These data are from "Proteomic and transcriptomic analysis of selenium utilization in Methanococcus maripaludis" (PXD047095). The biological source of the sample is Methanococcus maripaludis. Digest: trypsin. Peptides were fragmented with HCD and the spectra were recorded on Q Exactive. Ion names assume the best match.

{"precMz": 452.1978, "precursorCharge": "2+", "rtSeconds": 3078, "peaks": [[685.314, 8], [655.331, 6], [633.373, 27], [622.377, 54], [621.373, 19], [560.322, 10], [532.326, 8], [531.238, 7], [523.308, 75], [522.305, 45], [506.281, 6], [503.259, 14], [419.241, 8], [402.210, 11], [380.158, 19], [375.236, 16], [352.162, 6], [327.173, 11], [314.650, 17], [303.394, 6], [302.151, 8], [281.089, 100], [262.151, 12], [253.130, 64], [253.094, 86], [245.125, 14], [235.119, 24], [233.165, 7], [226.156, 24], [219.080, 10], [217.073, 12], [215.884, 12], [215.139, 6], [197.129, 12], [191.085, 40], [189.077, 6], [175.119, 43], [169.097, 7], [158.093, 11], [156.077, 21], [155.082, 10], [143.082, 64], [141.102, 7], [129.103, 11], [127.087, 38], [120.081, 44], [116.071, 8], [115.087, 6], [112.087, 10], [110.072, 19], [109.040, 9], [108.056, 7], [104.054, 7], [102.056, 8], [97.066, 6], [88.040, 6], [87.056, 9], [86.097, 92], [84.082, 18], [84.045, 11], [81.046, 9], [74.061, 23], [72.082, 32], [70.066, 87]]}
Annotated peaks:
ion	m/z
y1	156.077
y2	253.130
y4	531.238
y5++	314.650
y6	685.314
b2	219.080
y2-H2O	235.119
a2	191.085
int. GPF	302.151
imm(P)	70.066
imm(M)	104.054
imm(H)	110.072
imm(F)	120.081
Candidate: SMGPFMPH - moderate
Neutral mass: 902.381 Da